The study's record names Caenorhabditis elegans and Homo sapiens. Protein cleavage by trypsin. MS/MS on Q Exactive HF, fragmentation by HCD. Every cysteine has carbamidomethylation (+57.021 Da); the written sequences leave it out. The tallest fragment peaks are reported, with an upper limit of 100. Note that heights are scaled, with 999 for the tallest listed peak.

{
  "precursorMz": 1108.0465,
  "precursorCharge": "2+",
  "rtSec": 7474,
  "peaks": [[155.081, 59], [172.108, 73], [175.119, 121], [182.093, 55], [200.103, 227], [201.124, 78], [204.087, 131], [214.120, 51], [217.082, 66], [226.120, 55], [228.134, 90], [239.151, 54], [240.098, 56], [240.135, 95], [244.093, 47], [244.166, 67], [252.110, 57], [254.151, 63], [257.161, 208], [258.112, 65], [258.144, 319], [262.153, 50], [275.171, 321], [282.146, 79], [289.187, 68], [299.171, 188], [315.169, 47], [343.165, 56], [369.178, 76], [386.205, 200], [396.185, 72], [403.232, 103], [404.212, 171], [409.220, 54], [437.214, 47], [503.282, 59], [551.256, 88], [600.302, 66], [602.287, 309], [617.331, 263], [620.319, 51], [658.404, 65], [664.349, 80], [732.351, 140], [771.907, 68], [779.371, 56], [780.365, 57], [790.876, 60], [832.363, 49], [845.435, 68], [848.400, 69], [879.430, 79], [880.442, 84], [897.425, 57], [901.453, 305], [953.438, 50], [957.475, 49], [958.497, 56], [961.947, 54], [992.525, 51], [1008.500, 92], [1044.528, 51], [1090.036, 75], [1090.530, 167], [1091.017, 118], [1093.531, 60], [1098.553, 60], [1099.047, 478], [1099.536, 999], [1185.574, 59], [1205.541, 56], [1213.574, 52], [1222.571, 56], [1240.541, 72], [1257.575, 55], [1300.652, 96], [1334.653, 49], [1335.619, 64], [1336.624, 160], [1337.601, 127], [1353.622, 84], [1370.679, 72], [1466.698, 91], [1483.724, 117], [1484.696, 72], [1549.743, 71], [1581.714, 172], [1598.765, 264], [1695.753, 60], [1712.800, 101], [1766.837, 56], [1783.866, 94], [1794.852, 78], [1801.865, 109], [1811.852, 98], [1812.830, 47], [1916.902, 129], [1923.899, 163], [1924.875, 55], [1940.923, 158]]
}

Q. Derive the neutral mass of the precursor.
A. The expression (m/z − 1.00728) × 2 evaluates to 2214.078 Da.

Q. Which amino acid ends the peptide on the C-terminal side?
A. Lysine (K)

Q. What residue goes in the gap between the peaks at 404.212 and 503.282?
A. The separation is 99.070, consistent with valine (V) at residue mass 99.068.

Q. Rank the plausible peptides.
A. QAVDSGDEIGRELLDNVEQK [near certain, 99%]

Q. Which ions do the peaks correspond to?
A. [(172.108, "a2+"), (182.093, "b2-H2O+"), (200.103, "b2+"), (214.120, "internal-NV"), (257.161, "y2-H2O+"), (258.144, "y2-NH3+"), (275.171, "y2+"), (282.146, "b3-NH3+"), (299.171, "b3+"), (386.205, "y3-H2O+"), (396.185, "b4-H2O+"), (404.212, "y3+"), (503.282, "y4+"), (600.302, "y5-NH3+"), (617.331, "y5+"), (732.351, "y6+"), (771.907, "y13++"), (790.876, "b15-H2O++"), (845.435, "y7+"), (848.400, "b16-NH3++"), (897.425, "b17-H2O++"), (901.453, "y16++"), (961.947, "b18-H2O++"), (1008.500, "y18++"), (1099.047, "precursor-H2O++"), (1099.536, "precursor-NH3++"), (1240.541, "b12-NH3+"), (1257.575, "b12+"), (1353.622, "b13-NH3+"), (1370.679, "b13+"), (1466.698, "b14-NH3+"), (1483.724, "b14+"), (1581.714, "b15-NH3+"), (1598.765, "b15+"), (1695.753, "b16-NH3+"), (1712.800, "b16+"), (1783.866, "y16-H2O+"), (1794.852, "b17-NH3+"), (1801.865, "y16+"), (1811.852, "b17+"), (1916.902, "y17+"), (1923.899, "b18-NH3+"), (1940.923, "b18+")]

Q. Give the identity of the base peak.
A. The annotation at m/z 1099.536 is precursor-NH3++, which stands for the whole peptide after loss of ammonia.